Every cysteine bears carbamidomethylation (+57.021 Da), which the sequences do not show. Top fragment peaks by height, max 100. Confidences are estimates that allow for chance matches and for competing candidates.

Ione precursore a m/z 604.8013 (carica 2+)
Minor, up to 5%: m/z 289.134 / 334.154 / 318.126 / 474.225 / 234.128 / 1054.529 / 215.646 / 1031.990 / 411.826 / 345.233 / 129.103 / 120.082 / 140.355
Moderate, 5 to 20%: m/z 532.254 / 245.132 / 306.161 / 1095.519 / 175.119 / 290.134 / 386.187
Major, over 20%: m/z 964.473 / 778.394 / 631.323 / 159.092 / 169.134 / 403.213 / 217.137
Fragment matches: 175.12 [y1 +R], 306.16 [y2 +M], 403.21 [y3 +P], 532.25 [y4 +E], 631.32 [y5 +V], 778.39 [y6 +F], 964.47 [y7 +W], 1095.52 [y8 +M], 245.13 [b2 +LM], 289.13 [y2-NH3], 386.19 [y3-NH3], 474.23 [y7-NH3^2], 217.14 [a2], 290.13 [int(MW-CO)], 318.13 [int(MW)], 334.15 [int(WF)], 120.08 [Imm-F], 159.09 [Imm-W]
Putative peptide: LMWFVEPMR
Chance of being right: 0.99
Modified residues: none | Monoisotopic mass: 1207.5882 Da | Precursor mass error: -0.1 ppm | Bond coverage: 8 of 8 | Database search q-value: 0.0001 | Source protein: Dual specificity protein phosphatase MPK-4-like (LOC113493684, A0A7E5VGZ2) | Organism: Trichoplusia ni

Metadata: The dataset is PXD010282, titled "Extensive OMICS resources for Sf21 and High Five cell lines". Organisms in this study: Spodoptera frugiperda and Trichoplusia ni. Recorded for this sample: strain: High Five; material: cells; extract: tryptic peptides, high pH reversed-phase prefractionated; method: MaxQuant Andromeda peak list, HCD FTMS. The enzyme used for digestion was trypsin. Fragments with a clear isotope pattern were recalculated as singly charged ions.